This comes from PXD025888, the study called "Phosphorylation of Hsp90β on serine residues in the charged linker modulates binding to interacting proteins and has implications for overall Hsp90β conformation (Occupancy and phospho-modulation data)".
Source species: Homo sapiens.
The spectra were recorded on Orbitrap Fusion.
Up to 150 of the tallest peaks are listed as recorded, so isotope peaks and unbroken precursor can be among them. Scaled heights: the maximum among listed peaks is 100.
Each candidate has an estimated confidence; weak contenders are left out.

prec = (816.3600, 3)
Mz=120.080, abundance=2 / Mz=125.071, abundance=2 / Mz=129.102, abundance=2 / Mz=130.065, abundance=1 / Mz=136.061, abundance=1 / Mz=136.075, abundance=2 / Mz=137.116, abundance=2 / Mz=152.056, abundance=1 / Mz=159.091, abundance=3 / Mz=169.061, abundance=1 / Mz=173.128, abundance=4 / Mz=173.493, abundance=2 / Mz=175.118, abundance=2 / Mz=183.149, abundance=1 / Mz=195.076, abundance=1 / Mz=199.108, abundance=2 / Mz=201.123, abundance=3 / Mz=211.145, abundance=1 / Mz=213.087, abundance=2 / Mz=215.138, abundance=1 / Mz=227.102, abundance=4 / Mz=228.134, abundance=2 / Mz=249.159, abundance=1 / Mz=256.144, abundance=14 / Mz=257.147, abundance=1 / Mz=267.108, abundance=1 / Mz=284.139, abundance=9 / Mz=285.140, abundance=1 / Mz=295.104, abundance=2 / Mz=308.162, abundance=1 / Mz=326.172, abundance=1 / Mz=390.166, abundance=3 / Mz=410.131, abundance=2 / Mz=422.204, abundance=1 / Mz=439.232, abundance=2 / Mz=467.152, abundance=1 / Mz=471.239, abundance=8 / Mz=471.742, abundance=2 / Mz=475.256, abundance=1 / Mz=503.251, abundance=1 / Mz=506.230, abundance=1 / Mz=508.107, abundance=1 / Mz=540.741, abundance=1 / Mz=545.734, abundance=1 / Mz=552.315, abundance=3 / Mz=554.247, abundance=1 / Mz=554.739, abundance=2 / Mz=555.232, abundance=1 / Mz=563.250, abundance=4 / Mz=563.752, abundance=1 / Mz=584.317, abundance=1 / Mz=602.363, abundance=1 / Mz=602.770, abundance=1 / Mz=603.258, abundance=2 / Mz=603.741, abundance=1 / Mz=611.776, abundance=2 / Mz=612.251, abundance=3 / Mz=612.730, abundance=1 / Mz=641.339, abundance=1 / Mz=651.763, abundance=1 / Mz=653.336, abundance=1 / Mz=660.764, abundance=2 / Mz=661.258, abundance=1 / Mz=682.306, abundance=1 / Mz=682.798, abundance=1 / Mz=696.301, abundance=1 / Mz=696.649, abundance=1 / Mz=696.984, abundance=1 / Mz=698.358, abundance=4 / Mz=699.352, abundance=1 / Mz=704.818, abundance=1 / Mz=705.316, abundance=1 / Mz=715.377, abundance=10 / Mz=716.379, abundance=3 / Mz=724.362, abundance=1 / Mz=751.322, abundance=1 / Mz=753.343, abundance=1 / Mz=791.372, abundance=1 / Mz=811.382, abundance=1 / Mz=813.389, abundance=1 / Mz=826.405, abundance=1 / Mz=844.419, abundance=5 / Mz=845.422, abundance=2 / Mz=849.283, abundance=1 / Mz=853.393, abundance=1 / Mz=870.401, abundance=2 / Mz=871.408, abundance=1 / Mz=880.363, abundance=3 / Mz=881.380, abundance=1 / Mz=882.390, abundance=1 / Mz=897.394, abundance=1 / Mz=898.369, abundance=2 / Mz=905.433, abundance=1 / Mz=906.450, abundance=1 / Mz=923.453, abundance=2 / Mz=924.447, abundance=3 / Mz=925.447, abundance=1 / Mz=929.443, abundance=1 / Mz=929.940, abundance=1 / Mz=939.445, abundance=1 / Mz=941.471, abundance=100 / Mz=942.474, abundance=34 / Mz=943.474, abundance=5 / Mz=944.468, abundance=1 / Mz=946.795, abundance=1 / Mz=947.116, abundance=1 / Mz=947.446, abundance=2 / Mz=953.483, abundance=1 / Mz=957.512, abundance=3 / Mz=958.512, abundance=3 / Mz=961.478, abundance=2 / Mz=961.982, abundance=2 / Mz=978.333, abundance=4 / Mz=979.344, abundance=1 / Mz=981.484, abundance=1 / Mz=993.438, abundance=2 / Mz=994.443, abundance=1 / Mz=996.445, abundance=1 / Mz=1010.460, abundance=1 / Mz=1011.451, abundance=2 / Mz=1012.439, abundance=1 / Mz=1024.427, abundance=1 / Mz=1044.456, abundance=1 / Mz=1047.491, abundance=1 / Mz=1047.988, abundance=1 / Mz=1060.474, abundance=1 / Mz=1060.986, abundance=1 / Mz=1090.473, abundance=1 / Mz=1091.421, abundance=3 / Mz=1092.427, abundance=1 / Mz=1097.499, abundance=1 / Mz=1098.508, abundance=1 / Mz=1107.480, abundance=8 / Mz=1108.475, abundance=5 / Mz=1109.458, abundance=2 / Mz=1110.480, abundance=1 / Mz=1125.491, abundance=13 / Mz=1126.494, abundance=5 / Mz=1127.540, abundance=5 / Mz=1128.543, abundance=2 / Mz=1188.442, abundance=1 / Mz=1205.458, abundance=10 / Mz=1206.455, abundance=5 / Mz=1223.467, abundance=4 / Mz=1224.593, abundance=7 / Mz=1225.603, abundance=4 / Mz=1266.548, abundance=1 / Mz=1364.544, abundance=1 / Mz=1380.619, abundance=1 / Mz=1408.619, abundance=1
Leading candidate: EGS(ph)GDGGRAELNPWPEYIYTR
ID confidence: near certain, 99%
Formula: C104H152N29O38P; Observed mass: 2446.058 Da; Residues whose order the peaks leave open: E1-S3, G4-D5, G6-R8, A9-N12, Y19-T20
What each peak is:
941.471,y7
942.474,y7 M+1
256.144,PW-CO internal
1125.491,b12-H3PO4
715.377,y5
1205.458,b12-H2O
284.139,PW internal
471.239,y7(2+)
1224.593,y9
1126.494,b12-H3PO4 M+1
844.419,y6
1127.540,y8
943.474,y7 M+2
1206.455,b12-H2O M+1
1223.467,b12
978.333,b10-H2O
698.358,y5-NH3
563.250,b12-H3PO4(2+)
227.102,PE internal
1225.603,y9 M+1
1091.421,b11-H2O
924.447,y7-NH3
390.166,PEY internal
159.091,Imm-W
716.379,y5 M+1
552.315,y4
898.369,b10-H3PO4
611.776,b13-H3PO4(2+)
199.108,PE-CO internal
1011.451,b11-H3PO4
175.118,y1
471.742,y7(2+) M+1
439.232,y3
1128.543,y8 M+1
845.422,y6 M+1
136.075,Imm-Y
660.764,b13(2+)
923.453,y7-H2O
961.478,y16(2+)
228.134,LN internal
961.982,y16(2+) M+1
503.251,PEYI internal
563.752,b12-H3PO4(2+) M+1
257.147,PW-CO internal M+1
506.230,b11-H3PO4(2+)
699.352,y5-NH3 M+1
285.140,PW internal M+1
1047.491,y18(2+)
704.818,b14-H3PO4(2+)
1092.427,b11-H2O M+1
826.405,y13(2+)
1408.619,b14-H3PO4
979.344,b10-H2O M+1
944.468,y7 M+3
651.763,b13-H2O(2+)
705.316,b14-H3PO4(2+) M+1
753.343,b15-H3PO4(2+)
169.061,b2-H2O
661.258,b13(2+) M+1
422.204,y3-NH3
1047.988,y18(2+) M+1
1012.439,b11-H3PO4 M+1
849.283,b9-H2O
508.107,b5-H2O
925.447,y7-NH3 M+1